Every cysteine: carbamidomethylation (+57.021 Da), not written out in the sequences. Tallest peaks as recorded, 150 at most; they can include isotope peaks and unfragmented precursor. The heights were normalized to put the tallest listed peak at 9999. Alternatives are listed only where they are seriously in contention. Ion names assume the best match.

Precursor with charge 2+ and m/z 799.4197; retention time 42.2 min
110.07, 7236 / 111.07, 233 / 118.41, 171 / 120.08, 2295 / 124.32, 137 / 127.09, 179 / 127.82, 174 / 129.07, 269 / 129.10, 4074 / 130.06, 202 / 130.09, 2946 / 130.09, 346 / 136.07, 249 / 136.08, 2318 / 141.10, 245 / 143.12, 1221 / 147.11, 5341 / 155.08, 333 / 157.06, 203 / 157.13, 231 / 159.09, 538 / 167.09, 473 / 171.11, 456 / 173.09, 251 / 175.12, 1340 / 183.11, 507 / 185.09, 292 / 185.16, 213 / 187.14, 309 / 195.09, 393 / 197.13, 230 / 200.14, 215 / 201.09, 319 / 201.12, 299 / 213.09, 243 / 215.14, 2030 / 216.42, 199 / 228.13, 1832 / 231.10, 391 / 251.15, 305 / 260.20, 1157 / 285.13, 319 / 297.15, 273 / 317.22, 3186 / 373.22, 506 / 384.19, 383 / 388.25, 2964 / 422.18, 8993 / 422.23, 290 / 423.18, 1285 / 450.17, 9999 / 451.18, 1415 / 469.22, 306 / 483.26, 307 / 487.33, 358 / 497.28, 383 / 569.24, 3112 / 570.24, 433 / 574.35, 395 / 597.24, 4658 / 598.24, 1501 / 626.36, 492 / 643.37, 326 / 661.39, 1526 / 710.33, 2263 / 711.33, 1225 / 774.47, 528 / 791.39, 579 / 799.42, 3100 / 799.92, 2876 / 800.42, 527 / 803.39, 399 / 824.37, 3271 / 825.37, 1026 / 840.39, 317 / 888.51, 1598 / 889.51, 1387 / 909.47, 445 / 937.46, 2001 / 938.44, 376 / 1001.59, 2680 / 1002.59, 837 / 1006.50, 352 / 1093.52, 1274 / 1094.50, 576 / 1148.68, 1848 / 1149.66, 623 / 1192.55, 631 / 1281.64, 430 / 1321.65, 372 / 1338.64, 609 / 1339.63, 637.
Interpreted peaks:
147.11	y(1)
260.20	y(2)
317.22	y(3)
388.25	y(4)
487.33	y(5)
574.35	y(6)
661.39	y(7)
774.47	y(8)
888.51	y(9)
1001.59	y(10)
1148.68	y(11)
643.37	y(12)++
450.17	b(5)
597.24	b(6)
710.33	b(7)
824.37	b(8)
937.46	b(9)
469.22	b(9)++
1281.64	b(13)
1338.64	b(14)
129.10	y(1)-H2O
130.09	y(1)-NH3
1093.52	b(11)-H2O
1094.50	b(11)-NH3
1192.55	b(12)-H2O
422.18	a(5)
569.24	a(6)
799.42	parent++
129.07	internal AG
143.12	internal VA-CO
167.09	internal GH-CO
171.11	internal VA
183.11	internal IS-H2O
195.09	internal GH
200.14	internal IN-CO
201.12	internal IS
228.13	internal IN
285.13	internal HF
110.07	imm. H
120.08	imm. F
111.07	imm. H isotope
423.18	a(5) isotope
451.18	b(5) isotope
570.24	a(6) isotope
598.24	b(6) isotope
711.33	b(7) isotope
799.92	parent++ isotope
800.42	parent++ 2nd isotope
825.37	b(8) isotope
889.51	y(9) isotope
1002.59	y(10) isotope
1339.63	b(14) isotope
What it could be:
1. (-17.03)-QGSGHFINISSVAGIK: 99%
PTMs: cyclisation to pyroglutamate on the N-terminus; Intensity explained: 85%; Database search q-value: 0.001; Neutral mass: 1596.825 Da

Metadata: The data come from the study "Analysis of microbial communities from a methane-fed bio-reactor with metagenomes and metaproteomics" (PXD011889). Sample conditions: organism: bioreactor microbial community (Methylocystis, Pseudoxanthomonas, Meiothermus); treatment: methane with selenate as electron acceptor. Proteins were digested with trypsin. Peptides were fragmented with HCD and the spectra were recorded on Q Exactive Plus.